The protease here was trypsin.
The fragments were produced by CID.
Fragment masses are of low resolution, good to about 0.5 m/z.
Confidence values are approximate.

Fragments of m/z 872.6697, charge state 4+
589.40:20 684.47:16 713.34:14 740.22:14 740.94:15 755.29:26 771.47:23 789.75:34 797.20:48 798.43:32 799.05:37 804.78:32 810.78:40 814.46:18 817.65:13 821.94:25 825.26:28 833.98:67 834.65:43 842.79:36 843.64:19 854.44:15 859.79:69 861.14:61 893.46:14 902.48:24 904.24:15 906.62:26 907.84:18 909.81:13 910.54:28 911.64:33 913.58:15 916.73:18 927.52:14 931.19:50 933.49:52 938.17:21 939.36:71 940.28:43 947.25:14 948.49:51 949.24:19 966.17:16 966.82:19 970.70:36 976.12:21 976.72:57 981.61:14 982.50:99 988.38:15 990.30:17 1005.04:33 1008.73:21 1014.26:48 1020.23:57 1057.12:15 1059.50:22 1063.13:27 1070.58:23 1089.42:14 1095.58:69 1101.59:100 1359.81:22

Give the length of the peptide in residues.
The peptide has 30 residues.

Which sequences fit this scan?
DADELESWIYEKLQTASDESYKDPTNLQAK (confidence 99%)

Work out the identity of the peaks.
1101.59: y28³⁺, 982.50: y25³⁺, 833.98: y15²⁺, 861.14: b14²⁺, 1020.23: y26³⁺, 948.49: y17²⁺, 797.20: b13²⁺, 810.78: y21³⁺, 1005.04: y18²⁺, 911.64: b15²⁺, 1063.13: y27³⁺, 906.62: b23³⁺, 902.48: b15-H2O²⁺, 771.47: y7, 1059.50: b9, 938.17: b16-H2O²⁺, 589.40: y10²⁺, 947.25: b16²⁺, 713.34: y19³⁺, 981.61: b17-H2O²⁺

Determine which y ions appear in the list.
y7, y10, y15, y17, y18, y19, y21, y25, y26, y27 and y28.